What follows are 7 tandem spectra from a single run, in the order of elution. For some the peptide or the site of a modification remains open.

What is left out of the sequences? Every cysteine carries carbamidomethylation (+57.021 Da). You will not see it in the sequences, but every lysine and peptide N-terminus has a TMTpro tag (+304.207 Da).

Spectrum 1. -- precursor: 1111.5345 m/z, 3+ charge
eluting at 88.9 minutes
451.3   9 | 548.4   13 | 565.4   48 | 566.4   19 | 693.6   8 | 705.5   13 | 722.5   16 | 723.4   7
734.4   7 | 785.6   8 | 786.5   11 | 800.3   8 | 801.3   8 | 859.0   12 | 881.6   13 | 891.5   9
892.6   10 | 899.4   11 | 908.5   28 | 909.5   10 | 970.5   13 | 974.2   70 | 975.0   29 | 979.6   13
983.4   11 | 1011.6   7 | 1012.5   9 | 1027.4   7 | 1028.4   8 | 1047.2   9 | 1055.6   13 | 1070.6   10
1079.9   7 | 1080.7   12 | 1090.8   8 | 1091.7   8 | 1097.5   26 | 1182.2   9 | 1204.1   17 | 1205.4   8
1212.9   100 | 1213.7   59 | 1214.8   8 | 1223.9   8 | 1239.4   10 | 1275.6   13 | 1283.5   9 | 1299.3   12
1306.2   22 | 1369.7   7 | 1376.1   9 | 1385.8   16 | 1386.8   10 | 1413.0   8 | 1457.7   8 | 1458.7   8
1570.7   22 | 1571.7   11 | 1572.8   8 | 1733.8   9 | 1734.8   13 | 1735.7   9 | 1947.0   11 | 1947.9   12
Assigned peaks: 451.3 y1, 565.4 y3, 1385.8 y9, 693.6 y9^2, 800.3 y11^2, 881.6 y12^2, 899.4 b6, 970.5 b7, 1457.7 b12, 1570.7 b13, 1733.8 b14, 1947.0 b16, 974.2 b16^2, 1055.6 b17^2, 1212.9 b20^2, 1306.2 b21^2, 1413.0 b23^2, 548.4 y3-NH3, 734.4 b5-H2O, 1204.1 b20-H2O^2, 566.4 y3 iso1, 1386.8 y9 iso1, 1458.7 b12 iso1, 1571.7 b13 iso1, 1947.9 b16 iso1
Suggested sequence: GMDSGFAGGEDEIYNVYDQ[Deamidated]AWRGGK via the M+1 peak (70%)

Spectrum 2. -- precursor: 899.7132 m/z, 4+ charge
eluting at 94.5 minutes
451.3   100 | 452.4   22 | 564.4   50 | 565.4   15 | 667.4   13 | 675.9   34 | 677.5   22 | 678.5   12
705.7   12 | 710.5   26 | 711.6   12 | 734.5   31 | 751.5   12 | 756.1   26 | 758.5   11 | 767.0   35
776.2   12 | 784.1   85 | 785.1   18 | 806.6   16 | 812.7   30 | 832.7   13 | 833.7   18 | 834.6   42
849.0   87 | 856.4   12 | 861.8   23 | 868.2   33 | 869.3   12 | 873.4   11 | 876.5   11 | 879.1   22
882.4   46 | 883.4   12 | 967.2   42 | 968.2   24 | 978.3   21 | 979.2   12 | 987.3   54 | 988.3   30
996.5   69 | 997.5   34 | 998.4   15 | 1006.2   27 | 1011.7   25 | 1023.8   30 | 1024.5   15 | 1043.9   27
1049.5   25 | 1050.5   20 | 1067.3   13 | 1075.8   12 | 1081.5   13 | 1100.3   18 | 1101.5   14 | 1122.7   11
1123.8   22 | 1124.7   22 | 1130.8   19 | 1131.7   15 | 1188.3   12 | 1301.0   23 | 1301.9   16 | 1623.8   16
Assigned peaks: 451.3 y1, 564.4 y2, 677.5 y3, 806.6 y4, 1049.5 y6, 776.2 y11^2, 832.7 y12^2, 987.3 y15^2, 1043.9 y16^2, 1123.8 y17^2, 1188.3 y18^2, 1301.0 y20^2, 751.5 b5, 882.4 b6, 996.5 b7, 675.9 b10^2, 1623.8 b12, 967.2 b15^2, 1023.8 b16^2, 1130.8 b18^2, 978.3 y15-H2O^2, 452.4 y1 iso1, 565.4 y2 iso1, 678.5 y3 iso1, 883.4 b6 iso1, 997.5 b7 iso1, 1050.5 y6 iso1
Suggested sequence: TACGGMNPQECLPVILDVGTENEELLK (99%)

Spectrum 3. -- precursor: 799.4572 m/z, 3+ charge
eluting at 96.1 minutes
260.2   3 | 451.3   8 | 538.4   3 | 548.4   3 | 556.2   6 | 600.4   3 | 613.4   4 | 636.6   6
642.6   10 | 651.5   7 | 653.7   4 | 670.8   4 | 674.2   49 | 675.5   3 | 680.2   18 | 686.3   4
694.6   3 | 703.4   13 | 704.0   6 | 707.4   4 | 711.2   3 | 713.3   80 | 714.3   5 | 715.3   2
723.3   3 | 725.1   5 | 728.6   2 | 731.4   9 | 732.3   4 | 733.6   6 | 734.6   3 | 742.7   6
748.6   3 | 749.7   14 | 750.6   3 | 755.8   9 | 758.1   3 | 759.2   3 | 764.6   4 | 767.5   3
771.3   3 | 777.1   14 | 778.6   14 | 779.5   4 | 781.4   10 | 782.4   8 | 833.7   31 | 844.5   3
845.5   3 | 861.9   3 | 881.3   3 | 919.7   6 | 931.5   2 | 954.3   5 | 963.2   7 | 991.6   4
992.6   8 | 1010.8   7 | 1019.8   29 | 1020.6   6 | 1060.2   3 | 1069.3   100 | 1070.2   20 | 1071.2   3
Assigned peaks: 260.2 y2, 674.2 y6, 731.4 y7, 844.5 y8, 991.6 y9, 703.4 b7^2, 777.1 b8^2, 833.7 b9^2, 963.2 b12^2, 1019.8 b13^2, 1069.3 b14^2, 713.3 y7-H2O or b14^3, 732.3 y7 iso1
Suggested sequence: DKEPEVVFIGDSLVQL (99%)

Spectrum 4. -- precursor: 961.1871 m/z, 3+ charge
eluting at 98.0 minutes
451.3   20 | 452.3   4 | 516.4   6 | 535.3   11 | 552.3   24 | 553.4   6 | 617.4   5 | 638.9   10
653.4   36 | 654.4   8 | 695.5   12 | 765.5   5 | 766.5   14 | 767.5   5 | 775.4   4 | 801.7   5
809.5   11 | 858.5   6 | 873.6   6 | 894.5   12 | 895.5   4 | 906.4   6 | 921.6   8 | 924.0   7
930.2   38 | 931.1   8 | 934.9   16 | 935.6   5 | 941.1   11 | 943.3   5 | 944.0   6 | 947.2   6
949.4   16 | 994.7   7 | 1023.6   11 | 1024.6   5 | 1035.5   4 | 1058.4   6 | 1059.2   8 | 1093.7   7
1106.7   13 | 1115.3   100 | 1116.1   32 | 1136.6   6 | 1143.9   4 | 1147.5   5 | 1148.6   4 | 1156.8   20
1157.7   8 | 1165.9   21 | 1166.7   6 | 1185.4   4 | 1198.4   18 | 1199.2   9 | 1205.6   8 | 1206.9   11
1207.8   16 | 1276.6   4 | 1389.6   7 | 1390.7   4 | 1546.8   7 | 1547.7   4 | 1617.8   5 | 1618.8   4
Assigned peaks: 451.3 y1, 552.3 y2, 653.4 y3, 766.5 y4, 894.5 y5, 1023.6 y6, 1136.6 y7, 535.3 b2, 1147.5 b7, 1276.6 b8, 638.9 b8^2, 1389.6 b9, 695.5 b9^2, 1546.8 b10, 1617.8 b11, 809.5 b11^2, 873.6 b12^2, 930.2 b13^2, 994.7 b14^2, 1058.4 b15^2, 1115.3 b16^2, 1165.9 b17^2, 1156.8 b17-H2O^2, 452.3 y1 iso1, 553.4 y2 iso1, 654.4 y3 iso1, 767.5 y4 iso1, 895.5 y5 iso1, 1024.6 y6 iso1, 1148.6 b7 iso1, 1390.7 b9 iso1, 1547.7 b10 iso1, 1618.8 b11 iso1
Suggested sequence: MVPEEEQELR[Deamidated]AQLEQLTTK (90%)

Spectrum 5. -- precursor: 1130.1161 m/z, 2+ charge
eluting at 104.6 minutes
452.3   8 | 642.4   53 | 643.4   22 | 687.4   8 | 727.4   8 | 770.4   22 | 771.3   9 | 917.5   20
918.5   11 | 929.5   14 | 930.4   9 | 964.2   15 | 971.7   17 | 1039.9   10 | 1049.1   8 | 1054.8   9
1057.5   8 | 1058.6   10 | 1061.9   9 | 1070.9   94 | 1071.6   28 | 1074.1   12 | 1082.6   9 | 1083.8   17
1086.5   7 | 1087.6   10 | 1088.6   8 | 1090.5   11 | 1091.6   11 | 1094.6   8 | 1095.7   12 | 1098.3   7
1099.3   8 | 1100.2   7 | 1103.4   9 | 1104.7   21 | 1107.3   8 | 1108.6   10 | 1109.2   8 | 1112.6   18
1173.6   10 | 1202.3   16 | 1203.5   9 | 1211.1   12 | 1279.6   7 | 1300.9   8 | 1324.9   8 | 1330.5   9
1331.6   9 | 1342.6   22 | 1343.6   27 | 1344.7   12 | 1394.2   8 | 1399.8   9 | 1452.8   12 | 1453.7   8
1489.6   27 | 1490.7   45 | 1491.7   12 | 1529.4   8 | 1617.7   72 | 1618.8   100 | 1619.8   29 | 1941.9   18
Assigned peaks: 642.4 y6, 770.4 y7, 917.5 y8, 1087.6 y10, 1202.3 y11, 1330.5 y12, 687.4 b4, 929.5 b6, 1057.5 b7, 1342.6 b10, 1489.6 b11, 1617.7 b12, 643.4 y6 iso1, 771.3 y7 iso1, 918.5 y8 iso1, 930.4 b6 iso1, 1088.6 y10 iso1, 1203.5 y11 iso1, 1331.6 y12 iso1
Suggested sequence: EGPVEIQDGLFQPLLQAT (75%)

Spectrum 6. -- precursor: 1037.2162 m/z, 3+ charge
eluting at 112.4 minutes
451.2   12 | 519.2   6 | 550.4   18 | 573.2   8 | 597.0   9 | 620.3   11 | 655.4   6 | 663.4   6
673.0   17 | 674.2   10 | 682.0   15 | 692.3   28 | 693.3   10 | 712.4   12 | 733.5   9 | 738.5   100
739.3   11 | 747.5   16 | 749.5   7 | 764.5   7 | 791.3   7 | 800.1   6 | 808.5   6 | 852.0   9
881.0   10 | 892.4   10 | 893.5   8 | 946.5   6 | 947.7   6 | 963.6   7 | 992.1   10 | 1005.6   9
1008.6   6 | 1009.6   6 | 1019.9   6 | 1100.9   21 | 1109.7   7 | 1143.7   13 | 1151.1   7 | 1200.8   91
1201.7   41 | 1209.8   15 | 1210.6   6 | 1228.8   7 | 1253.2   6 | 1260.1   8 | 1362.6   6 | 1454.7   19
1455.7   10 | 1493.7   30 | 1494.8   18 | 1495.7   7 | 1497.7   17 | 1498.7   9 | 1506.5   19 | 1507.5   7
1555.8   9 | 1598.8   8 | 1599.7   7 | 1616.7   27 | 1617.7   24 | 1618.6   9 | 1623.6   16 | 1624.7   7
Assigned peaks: 692.3 y6, 791.3 y7, 892.4 y8, 1005.6 y9, 1616.7 y15, 733.5 b4, 1493.7 b12, 747.5 b12^2, 881.0 b15^2, 1109.7 b19^2, 1209.8 b21^2, 1260.1 b22^2, 573.2 y5-H2O, 1598.8 y15-H2O, 946.5 b7-H2O, 1362.6 b11-H2O, 738.5 b12-H2O^2, 1151.1 b20-H2O^2, 1200.8 b21-H2O^2, 693.3 y6 iso1, 1494.8 b12 iso1, 1599.7 y15-H2O iso1, 1617.7 y15 iso1
Suggested sequence: VLTDSGSLDSTIPGIENTITVTTEQLT (60%)

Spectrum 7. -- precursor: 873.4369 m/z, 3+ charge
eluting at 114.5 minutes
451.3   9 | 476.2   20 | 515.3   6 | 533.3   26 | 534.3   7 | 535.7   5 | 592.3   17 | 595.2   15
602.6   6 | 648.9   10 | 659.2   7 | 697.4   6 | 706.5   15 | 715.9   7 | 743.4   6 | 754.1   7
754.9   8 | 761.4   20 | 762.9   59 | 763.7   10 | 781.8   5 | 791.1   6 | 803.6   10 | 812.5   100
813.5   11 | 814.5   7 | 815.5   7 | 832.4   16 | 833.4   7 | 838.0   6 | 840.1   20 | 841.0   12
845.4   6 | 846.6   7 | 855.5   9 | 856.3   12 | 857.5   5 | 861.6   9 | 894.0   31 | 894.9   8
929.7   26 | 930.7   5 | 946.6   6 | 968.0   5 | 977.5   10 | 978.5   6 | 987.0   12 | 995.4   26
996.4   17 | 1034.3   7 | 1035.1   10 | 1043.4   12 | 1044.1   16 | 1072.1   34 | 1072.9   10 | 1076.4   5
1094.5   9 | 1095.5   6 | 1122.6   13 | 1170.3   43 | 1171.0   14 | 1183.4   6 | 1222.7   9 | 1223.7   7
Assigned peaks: 476.2 y4, 533.3 y5, 761.4 y7, 832.4 y8, 1094.5 y10, 1183.4 b9, 706.5 b11^2, 762.9 b12^2, 812.5 b13^2, 894.0 b14^2, 929.7 b15^2, 987.0 b16^2, 1043.4 b17^2, 1072.1 b18^2, 1122.6 b19^2, 1222.7 b21^2, 515.3 y5-H2O, 743.4 y7-H2O, 977.5 y9-H2O, 697.4 b11-H2O^2, 1170.3 b20-H2O^2, 803.6 y15^2 or b13-H2O^2, 995.4 y9 or b7-H2O, 534.3 y5 iso1, 833.4 y8 iso1, 1095.5 y10 iso1
Suggested sequence: N[Deamidated]GSCSSDGLLDLVYADLGTLSR (85%)

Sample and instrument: Origin (species): Homo sapiens. Sample details: material: retina (macular punch inferior to fovea); mixed in multiplex: post-mortem interval 12 h and 18 h, 7 donors; fraction: high pH fraction 24% acetonitrile. Cleaved with trypsin. Fragment spectra were generated by CID and measured on Orbitrap Eclipse. Fragment masses are of low resolution, good to about 0.5 m/z.